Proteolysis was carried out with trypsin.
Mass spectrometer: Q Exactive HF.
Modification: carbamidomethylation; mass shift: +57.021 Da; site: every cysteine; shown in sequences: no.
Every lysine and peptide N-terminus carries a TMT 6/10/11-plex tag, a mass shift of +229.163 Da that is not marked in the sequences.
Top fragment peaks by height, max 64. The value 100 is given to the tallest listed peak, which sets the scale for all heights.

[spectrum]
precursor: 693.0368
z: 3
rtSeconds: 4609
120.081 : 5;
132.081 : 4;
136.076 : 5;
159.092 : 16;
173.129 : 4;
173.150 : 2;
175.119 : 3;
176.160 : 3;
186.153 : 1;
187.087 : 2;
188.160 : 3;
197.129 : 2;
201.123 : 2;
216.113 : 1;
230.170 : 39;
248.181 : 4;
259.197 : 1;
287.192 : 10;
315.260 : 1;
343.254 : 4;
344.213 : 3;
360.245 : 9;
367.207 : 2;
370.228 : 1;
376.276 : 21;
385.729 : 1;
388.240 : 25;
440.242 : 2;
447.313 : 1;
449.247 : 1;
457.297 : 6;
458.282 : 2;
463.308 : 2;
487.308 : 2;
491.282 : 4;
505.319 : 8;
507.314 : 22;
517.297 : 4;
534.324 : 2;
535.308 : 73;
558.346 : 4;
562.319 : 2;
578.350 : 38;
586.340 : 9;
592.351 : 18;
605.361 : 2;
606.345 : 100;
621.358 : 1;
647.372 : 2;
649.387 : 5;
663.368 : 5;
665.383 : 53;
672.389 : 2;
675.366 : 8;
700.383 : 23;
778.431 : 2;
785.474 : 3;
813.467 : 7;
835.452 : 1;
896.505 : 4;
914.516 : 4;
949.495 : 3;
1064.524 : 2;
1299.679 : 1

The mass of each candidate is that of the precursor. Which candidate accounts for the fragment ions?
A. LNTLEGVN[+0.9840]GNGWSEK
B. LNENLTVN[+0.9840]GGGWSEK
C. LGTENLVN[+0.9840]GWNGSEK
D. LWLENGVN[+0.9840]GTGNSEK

The answer is B. Matched b and y ions by option: 10 for A, 14 for B, 5 for C and 4 for D.

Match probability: 0.99
Fragment assignments:
mz,ion
159.092,immonium W
230.170,tag ion
315.260,a1
343.254,b1
376.276,y1
457.297,b2
487.308,y2-H2O
505.319,y2
558.346,a3
586.340,b3
592.351,y3
672.389,a4
700.383,b4
778.431,y4
785.474,a5
813.467,b5
835.452,y5
896.505,b6-H2O
914.516,b6
949.495,y7
1064.524,y8
1299.679,b11